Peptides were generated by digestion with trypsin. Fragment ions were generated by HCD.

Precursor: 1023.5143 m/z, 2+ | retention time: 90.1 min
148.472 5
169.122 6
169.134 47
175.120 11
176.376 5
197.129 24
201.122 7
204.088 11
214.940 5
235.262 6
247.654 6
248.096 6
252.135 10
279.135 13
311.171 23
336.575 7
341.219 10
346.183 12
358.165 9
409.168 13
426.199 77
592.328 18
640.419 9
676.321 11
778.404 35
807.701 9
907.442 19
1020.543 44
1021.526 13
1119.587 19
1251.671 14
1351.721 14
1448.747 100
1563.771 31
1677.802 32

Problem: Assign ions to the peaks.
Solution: 169.134: int PV-CO | 175.120: y1 | 197.129: int PV | 252.135: b3-H2O | 311.171: int PVN | 346.183: y3 | 426.199: int PVND | 592.328: y5 | 778.404: y6 | 907.442: y7 | 1020.543: y8 | 1119.587: y9 | 1448.747: y12 | 1563.771: y13 | 1677.802: y14

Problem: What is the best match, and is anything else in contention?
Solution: ATPVNDPTMVIEWFVNGR
Assignment confidence: 0.99

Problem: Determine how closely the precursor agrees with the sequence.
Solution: Theoretical m/z = 1023.5093, thus error = +4.9 ppm.

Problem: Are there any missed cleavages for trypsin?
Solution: The peptide contains none.

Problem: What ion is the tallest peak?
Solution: m/z 1448.747 is due to y12, that is, the last 12 residues (PTMVIEWFVNGR), charge 1+.

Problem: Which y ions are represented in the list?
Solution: y1, y3, y5, y6, y7, y8, y9, y12, y13 and y14.